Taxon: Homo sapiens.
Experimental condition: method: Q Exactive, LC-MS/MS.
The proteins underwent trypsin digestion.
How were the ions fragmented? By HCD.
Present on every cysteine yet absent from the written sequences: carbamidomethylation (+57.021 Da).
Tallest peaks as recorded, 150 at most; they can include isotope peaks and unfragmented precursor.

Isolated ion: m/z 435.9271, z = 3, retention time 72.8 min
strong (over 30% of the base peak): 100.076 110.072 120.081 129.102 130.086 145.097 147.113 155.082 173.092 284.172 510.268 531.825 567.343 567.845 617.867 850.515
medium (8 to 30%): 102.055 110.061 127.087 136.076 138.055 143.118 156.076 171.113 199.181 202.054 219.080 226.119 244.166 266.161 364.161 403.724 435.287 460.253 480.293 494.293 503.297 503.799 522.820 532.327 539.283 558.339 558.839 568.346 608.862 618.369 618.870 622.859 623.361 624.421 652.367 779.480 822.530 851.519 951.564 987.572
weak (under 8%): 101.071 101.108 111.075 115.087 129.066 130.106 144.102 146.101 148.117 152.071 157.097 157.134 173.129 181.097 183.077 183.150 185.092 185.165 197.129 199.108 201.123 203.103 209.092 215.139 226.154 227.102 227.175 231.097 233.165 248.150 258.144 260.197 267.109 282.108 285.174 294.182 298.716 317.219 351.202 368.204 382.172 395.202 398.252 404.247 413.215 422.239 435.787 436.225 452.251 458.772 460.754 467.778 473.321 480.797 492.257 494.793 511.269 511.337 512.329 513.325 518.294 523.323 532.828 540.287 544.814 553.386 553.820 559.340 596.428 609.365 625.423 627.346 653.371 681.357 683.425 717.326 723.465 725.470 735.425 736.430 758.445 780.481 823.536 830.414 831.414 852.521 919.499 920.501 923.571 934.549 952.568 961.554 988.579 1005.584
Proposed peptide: ATAGLRLLPEHK
How sure: confident
Modifications: none
Formula: C58H100N18O16
Precursor mass error: +2.3 ppm
Protein match: Nucleoside diphosphate phosphatase ENTPD5 (ENTPD5, O75356)
Organism: Homo sapiens
Observed mass: 1304.759 Da
Fragment ions: y(1) (147.113), y(2) (284.172), y(3) (413.215), y(4) (510.268), y(9)²⁺ (531.825), y(10)²⁺ (567.343), y(11)²⁺ (617.867), b(2) (173.092), b(7) (683.425), y(1)-H2O (129.102), y(1)-NH3 (130.086), y(2)-H2O (266.161), y(3)-H2O (395.202), y(4)-H2O (492.257), y(9)-H2O²⁺ (522.820), y(10)-H2O²⁺ (558.339), y(11)-H2O²⁺ (608.862), b(2)-H2O (155.082), b(3)-H2O (226.119), b(8)-NH3 (779.480), a(2) (145.097), internal AG-CO (101.071), internal AG (129.066), internal GL-CO (143.118), internal GL (171.113), internal PE-CO (199.108), internal LL-CO (199.181), internal PE-H2O (209.092), internal PE (227.102), internal LL (227.175), internal EH (267.109), internal PEH (364.161), internal AGLR (398.252), imm(K) (101.108), imm(E) (102.055), imm(H) (110.072), imm(H) isotope (111.075), y(1)-H2O isotope (130.106), a(2) isotope (146.101), y(1) isotope (148.117), y(2) isotope (285.174), y(4) isotope (511.269), y(9)-H2O²⁺ isotope (523.323), y(9)²⁺ isotope (532.327), y(9)²⁺ 2nd isotope (532.828), y(10)-H2O²⁺ isotope (558.839), y(10)-H2O²⁺ 2nd isotope (559.340), y(10)²⁺ isotope (567.845), y(10)²⁺ 2nd isotope (568.346), y(11)-H2O²⁺ isotope (609.365), y(11)²⁺ isotope (618.369), y(11)²⁺ 2nd isotope (618.870), b(8)-NH3 isotope (780.481)